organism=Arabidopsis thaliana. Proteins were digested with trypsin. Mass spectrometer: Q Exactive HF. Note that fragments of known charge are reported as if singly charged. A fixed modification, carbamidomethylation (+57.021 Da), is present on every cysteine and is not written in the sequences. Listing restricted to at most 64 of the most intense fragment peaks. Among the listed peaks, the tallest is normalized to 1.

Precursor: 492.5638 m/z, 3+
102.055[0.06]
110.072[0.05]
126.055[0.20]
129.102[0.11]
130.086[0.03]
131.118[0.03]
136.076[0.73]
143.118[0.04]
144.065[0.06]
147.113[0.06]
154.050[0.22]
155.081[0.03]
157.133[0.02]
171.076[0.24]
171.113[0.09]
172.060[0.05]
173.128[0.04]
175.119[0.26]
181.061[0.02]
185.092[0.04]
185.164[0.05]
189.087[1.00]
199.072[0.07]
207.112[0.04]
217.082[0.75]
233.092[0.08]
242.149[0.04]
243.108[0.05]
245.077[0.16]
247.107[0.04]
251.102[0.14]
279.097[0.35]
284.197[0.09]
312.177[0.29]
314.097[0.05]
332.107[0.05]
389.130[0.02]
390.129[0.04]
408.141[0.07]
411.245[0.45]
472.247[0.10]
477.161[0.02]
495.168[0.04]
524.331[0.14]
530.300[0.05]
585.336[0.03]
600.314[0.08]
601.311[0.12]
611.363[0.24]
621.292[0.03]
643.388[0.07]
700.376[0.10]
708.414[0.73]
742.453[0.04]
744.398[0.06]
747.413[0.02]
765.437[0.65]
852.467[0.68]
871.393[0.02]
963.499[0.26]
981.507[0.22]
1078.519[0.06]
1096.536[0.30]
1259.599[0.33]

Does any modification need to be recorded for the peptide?
No modifications to list.

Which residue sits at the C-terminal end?
R, that is, arginine.

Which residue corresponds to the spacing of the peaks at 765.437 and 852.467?
The residue matching the gap of 87.030 is serine (S), residue mass 87.032.

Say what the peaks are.
175.119: y1, 312.177: y2, 411.245: y3, 524.331: y4, 611.363: y5, 708.414: y6, 765.437: y7, 852.467: y8, 981.507: y9, 1096.536: y10, 1259.599: y11, 217.082: b2, 495.168: b4, 963.499: y9-H2O, 1078.519: y10-H2O, 621.292: y11-H2O^2, 199.072: b2-H2O, 477.161: b4-H2O, 189.087: a2, 155.081: int(GP), 185.092: int(PS), 245.077: int(DE), 251.102: int(YD-CO), 279.097: int(YD), 314.097: int(DES-H2O), 332.107: int(DES), 389.130: int(DESG), 390.129: int(EYD-H2O), 408.141: int(EYD), 102.055: imm(E), 110.072: imm(H), 136.076: imm(Y)

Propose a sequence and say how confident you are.
- SEYDESGPSIVHR (prob. 0.99)

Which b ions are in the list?
b2 and b4.

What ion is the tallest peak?
m/z 189.087 is a2: the first 2 residues (SE), charge 1+, minus CO.

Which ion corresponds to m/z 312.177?
The ion y2 accounts for m/z 312.177: the last 2 residues (HR), charge 1+.

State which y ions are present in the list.
y1, y2, y3, y4, y5, y6, y7, y8, y9, y10 and y11.